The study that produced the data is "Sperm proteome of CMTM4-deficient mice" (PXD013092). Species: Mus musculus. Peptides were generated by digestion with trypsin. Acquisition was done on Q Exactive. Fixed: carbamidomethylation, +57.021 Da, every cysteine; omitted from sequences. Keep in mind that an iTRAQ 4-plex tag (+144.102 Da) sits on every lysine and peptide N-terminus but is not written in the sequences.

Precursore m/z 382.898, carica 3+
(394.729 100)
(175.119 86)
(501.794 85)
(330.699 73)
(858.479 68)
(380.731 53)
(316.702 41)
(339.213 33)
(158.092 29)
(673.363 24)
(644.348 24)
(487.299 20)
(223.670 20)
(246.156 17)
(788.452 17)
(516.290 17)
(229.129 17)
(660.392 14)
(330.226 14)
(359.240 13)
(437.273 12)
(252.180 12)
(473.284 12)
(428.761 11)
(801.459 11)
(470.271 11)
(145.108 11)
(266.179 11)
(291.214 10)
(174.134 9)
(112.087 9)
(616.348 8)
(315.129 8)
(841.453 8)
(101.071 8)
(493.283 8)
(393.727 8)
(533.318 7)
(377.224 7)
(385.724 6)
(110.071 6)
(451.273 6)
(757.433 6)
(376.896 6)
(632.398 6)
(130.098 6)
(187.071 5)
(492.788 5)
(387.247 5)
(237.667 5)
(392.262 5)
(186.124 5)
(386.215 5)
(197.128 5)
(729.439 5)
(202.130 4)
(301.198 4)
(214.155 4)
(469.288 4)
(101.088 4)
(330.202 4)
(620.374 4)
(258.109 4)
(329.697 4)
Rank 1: GKGEQIAR
Probability: 0.99
PTMs: only the fixed ones | Molecular formula: C43[13C]6H87N15[15N]2O14 | Calculated monoisotopic mass: 1145.6760 Da | Intensity explained: 52% | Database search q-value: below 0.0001
Fragment ions:
101.071: imm. Q
112.087: imm. R-NH3
145.108: cleaved tag
158.092: y1-NH3
174.134: a1
175.119: y1
187.071: internal GE
202.130: b1
229.129: y2-NH3
237.667: b2(2+)
246.156: y2
258.109: internal EQ
266.179: b3(2+)
315.129: internal GEQ
330.226: internal KG
330.699: b4(2+)
359.240: y3
376.896: p-H2O(3+)
377.224: p-NH3(3+)
385.724: b5-H2O(2+)
386.215: b5-NH3(2+)
394.729: b5(2+)
451.273: b6(2+)
469.288: y4-H2O
470.271: y4-NH3
473.284: y7(2+)
487.299: y4
632.398: a4
660.392: b4
673.363: y6
788.452: b5